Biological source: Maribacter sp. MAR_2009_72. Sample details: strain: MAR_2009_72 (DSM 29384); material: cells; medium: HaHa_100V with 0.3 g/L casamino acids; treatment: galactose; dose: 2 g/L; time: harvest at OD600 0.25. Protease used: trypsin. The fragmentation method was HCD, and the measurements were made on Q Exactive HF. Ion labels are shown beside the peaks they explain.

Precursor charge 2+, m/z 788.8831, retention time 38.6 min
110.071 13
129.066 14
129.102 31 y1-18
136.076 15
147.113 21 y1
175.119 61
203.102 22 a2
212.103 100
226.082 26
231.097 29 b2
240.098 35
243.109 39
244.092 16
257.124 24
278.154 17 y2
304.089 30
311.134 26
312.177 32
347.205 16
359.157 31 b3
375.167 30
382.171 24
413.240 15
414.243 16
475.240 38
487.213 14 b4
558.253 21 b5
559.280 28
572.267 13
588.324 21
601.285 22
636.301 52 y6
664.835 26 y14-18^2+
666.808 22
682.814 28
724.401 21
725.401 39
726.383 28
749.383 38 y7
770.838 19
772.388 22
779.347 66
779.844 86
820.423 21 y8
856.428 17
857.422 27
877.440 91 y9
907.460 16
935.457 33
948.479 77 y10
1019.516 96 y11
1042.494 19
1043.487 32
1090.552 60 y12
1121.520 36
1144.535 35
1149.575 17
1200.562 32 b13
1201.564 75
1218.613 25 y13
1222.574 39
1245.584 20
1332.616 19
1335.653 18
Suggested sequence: TEQQAAAGALGSDVMK [0.99]
PTMs: none
Chemical formula: C64H109N19O25S
Calculated mass: 1575.7563 Da
Precursor error: -2.9 ppm
Intensity explained: 34%
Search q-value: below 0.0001
Probable second peptide in the scan: NQLTGEYGGVPDTAR (2+), giving 175.119 y1, 243.109 b2, 347.205 y3, 559.280 y5, 935.457 y9, 1121.520 y11, 1222.574 y12, 1335.653 y13